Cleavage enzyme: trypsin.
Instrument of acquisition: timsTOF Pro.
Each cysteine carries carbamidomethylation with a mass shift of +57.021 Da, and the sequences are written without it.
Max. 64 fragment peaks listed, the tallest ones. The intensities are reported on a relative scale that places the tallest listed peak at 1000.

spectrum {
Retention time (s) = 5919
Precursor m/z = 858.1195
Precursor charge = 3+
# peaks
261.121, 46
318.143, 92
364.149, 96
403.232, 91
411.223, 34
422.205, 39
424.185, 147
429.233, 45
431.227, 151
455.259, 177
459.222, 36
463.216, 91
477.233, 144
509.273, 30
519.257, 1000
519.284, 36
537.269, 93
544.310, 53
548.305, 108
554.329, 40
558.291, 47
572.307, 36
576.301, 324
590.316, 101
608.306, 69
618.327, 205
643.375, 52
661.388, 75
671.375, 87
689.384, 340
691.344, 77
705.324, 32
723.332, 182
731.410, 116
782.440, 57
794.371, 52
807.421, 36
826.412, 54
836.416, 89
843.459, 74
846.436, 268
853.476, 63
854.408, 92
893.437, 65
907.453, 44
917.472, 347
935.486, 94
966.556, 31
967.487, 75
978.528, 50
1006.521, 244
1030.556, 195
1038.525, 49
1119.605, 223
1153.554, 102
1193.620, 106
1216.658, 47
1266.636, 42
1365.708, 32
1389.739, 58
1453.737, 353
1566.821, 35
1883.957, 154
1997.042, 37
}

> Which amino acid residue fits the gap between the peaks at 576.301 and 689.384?
The step is 113.083; leucine or isoleucine (L/I) has residue mass 113.084 and matches it.

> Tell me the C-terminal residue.
Lysine, i.e. K.

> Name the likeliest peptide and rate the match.
1. IVSEFIPGYIPYYLADLVPM[Oxidation]QK (99%)

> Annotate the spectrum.
261.121 int PY
318.143 int PGY
364.149 int SEF
411.223 b4-H2O
422.205 y3
424.185 int PYY
429.233 b4
431.227 int IPGY
455.259 y4-CH4SO
463.216 int VSEF
477.233 int SEFI
519.257 y4
537.269 int YIPY
548.305 a5
554.329 y5-CH4SO
558.291 b5-H2O
576.301 b5
608.306 int PYYLA
618.327 y5
661.388 a6
671.375 b6-H2O
689.384 b6
691.344 int PGYIPY
723.332 int PYYLAD
731.410 y6
782.440 y7-CH4SO
843.459 b8
846.436 y7
853.476 y8-CH4SO
917.472 y8
966.556 y9-CH4SO
978.528 a9
1006.521 b9
1030.556 y9
1119.605 b10
1193.620 y10
1216.658 b11
1389.739 y12-CH4SO
1453.737 y12
1566.821 y13
1883.957 y16
1997.042 y17